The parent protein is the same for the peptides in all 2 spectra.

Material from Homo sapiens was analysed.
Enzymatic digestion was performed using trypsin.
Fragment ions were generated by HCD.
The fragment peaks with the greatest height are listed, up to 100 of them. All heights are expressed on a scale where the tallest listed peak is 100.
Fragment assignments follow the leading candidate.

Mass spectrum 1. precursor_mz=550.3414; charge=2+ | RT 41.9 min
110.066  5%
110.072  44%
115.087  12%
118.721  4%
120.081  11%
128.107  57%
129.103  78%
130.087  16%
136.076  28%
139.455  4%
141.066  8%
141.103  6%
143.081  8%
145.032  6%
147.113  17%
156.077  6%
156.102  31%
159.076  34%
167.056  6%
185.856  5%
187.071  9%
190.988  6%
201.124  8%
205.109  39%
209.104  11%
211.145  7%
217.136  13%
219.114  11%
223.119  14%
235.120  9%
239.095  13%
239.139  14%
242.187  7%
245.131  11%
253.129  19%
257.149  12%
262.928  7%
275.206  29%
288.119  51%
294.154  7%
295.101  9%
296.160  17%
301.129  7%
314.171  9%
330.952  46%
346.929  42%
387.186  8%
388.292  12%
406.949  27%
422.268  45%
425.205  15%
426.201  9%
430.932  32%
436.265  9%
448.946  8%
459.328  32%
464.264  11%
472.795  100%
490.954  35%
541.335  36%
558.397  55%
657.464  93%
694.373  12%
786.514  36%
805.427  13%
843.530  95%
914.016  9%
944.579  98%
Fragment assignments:
mz,ion
147.113,y1+
275.206,y2+
388.292,y3+
459.328,y4+
558.397,y5+
657.464,y6+
786.514,y7+
843.530,y8+
422.268,y8++
944.579,y9+
472.795,y9++
156.102,b1+
257.149,b2+
314.171,b3+
129.103,y1-H2O+
130.087,y1-NH3+
239.139,b2-H2O+
296.160,b3-H2O+
425.205,b4-H2O+
694.373,b7-H2O+
128.107,a1+
541.335,p-H2O++
141.066,internal TG-H2O
159.076,internal TG
187.071,internal GE
242.187,internal LK
288.119,internal TGE
387.186,internal TGEV
Leading candidate: (+42.01)-LTGEVVALKK (99%)

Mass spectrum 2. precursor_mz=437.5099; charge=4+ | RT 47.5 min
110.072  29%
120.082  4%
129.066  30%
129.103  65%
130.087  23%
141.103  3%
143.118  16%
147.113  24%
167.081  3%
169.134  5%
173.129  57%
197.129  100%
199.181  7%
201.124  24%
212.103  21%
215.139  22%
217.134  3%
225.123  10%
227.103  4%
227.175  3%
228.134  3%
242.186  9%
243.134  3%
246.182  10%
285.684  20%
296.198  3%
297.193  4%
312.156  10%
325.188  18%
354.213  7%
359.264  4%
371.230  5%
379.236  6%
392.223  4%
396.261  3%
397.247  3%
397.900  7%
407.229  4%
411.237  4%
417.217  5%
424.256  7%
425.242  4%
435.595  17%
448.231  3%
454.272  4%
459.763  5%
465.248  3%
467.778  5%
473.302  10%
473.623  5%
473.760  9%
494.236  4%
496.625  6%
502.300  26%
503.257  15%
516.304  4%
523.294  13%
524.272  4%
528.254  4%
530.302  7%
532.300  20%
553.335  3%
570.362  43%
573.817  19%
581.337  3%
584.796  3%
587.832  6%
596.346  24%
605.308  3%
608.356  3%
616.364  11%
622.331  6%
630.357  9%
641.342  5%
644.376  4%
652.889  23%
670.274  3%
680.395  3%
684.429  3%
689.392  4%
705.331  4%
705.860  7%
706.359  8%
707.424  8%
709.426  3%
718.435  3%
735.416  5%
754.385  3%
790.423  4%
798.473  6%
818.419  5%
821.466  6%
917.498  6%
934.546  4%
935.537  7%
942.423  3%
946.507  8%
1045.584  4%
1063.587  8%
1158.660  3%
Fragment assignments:
mz,ion
147.113,y1+
246.182,y2+
359.264,y3+
570.362,y5+
285.684,y5++
707.424,y6+
354.213,y6++
821.466,y7+
411.237,y7++
934.546,y8+
467.778,y8++
1063.587,y9+
532.300,y9++
596.346,y10++
397.900,y10+++
652.889,y11++
435.595,y11+++
709.426,y12++
502.300,y13+++
243.134,b2+
684.429,b6+
129.103,y1-H2O+
130.087,y1-NH3+
553.335,y5-NH3+
1045.584,y9-H2O+
523.294,y9-H2O++
587.832,y10-NH3++
644.376,y11-NH3++
225.123,b2-H2O+
312.156,b3-H2O+
425.242,b4-H2O+
215.139,a2+
325.188,internal PNI
371.230,internal LKE
424.256,internal PNIV
494.236,internal ELNH
110.072,imm(H)
Leading candidate: EISLLKELNHPNIVK (99%)

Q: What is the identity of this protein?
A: Cyclin-dependent kinase 2 (CDK2, P24941).

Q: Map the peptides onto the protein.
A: LTGEVVALKK (25-34), EISLLKELNHPNIVK (51-65).

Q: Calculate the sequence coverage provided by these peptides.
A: They account for 25 of the protein's 298 residues (8%).